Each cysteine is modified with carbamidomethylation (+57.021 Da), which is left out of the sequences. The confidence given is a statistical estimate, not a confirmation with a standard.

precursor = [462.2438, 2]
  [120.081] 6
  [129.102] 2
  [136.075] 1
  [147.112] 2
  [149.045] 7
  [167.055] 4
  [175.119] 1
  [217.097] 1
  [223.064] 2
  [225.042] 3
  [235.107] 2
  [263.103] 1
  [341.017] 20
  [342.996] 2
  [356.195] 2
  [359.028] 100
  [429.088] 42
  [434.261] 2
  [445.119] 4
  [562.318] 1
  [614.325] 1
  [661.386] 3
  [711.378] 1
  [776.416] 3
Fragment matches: y1 (147.112), y4 (434.261), y5 (562.318), y6 (661.386), y7 (776.416), b2 (263.103), y1-H2O (129.102), a2 (235.107), imm. F (120.081)
Candidate: FDVQSSLK
Certainty: 90%
Modified residues: none
Elemental formula: C41H66N10O14
Matched intensity: 11%
Protein's organism: Homo sapiens

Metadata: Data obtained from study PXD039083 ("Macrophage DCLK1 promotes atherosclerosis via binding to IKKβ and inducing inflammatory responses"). In terms of species, the sample is from Homo sapiens. Experimental condition: strain: HEK293T; material: cell lysate immunoprecipitate; genotype: Flag-DCLK1 overexpression; extract: co-immunoprecipitation. Peptides were generated by digestion with trypsin. Setup: Q Exactive Plus, HCD.